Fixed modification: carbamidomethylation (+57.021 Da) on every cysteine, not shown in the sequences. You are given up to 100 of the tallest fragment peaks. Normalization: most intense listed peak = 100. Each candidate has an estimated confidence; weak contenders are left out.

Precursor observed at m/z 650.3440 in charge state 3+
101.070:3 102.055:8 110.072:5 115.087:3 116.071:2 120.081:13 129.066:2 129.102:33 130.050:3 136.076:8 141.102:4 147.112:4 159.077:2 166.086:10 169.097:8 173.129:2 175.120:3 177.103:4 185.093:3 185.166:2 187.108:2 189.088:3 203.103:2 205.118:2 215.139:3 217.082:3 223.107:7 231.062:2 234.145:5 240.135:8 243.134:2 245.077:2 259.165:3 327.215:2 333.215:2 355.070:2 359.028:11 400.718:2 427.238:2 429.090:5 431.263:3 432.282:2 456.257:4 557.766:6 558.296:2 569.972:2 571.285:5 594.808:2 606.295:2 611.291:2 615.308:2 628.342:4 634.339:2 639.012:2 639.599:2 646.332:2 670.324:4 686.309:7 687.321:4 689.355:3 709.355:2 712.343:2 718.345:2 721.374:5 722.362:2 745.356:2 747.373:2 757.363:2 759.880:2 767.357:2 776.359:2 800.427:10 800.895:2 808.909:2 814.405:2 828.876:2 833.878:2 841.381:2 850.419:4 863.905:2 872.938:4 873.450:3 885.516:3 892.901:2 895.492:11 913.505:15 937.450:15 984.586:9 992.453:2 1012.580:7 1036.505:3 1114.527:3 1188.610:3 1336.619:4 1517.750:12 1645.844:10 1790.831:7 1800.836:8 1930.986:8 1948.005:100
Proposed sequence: IETRDGKLVSESSDVVSK
Conf.: 0.99
Chemical formula: C81H141N23O32
Calculated monoisotopic mass: 1948.0113 Da
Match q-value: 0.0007
Source protein: Keratin, type II cytoskeletal 8 (Krt8, P11679)
Precursor neutral mass: 1948.010 Da
Order not fixed by the main ion series: I1-E2, T3-D5, G6-K7, S13-D14
Peak identities:
147.112,y1
234.145,y2
333.215,y3
432.282,y4
634.339,y6
721.374,y7
850.419,y8
937.450,y9
1036.505,y10
243.134,b2
615.308,b5
800.427,b7
400.718,b7 2+
913.505,b8
1012.580,b9
1517.750,b14
808.909,b15 2+
129.102,y1-H2O
895.492,b8-H2O
215.139,a2
885.516,a8
984.586,a9
102.055,imm. E

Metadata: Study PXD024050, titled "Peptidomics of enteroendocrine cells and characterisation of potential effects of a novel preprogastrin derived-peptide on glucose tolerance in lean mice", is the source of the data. The material is from Mus musculus. No protease digestion was performed before the peptides were measured. The experiment used Q Exactive as its mass spectrometer.